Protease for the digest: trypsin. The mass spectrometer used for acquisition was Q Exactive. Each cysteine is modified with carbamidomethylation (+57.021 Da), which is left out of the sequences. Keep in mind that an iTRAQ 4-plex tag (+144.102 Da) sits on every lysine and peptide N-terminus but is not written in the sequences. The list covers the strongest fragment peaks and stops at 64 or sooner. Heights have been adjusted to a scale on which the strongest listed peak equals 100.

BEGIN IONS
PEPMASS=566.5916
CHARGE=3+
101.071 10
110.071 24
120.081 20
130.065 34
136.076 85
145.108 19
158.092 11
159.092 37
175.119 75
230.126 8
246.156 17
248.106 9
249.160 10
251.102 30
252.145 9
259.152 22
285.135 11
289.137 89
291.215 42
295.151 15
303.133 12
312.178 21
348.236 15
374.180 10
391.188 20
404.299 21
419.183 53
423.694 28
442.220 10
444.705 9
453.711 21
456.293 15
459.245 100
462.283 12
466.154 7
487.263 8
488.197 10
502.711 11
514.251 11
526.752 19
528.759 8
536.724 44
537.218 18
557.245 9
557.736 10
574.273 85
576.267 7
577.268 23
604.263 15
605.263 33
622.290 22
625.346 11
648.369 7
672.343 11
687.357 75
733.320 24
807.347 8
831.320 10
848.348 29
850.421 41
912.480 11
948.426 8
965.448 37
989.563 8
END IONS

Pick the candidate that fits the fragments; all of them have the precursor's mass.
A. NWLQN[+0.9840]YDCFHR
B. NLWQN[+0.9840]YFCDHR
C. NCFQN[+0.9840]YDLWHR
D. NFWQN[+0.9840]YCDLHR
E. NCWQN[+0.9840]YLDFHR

Answer: E

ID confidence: 99%
Assignments: 459.245 [y3+]; 574.273 [y4+]; 136.076 [imm(Y)]; 687.357 [y5+]; 175.119 [y1+]; 419.183 [b2+]; 850.421 [y6+]; 159.092 [imm(W)]; 965.448 [y7+]; 605.263 [b3+]; 848.348 [b5+]; 733.320 [b4+]; 110.071 [imm(H)]; 577.268 [a3+]; 259.152 [b1+]; 312.178 [y2+]; 391.188 [a2+]; 120.081 [imm(F)]; 145.108 [tag ion]; 295.151 [y2-NH3+]; 285.135 [internal FH]; 158.092 [y1-NH3+]; 831.320 [b5-NH3+]; 442.220 [y3-NH3+]; 101.071 [imm(Q)]; 557.245 [y4-NH3+]; 948.426 [y7-NH3+]; 230.126 [y3++]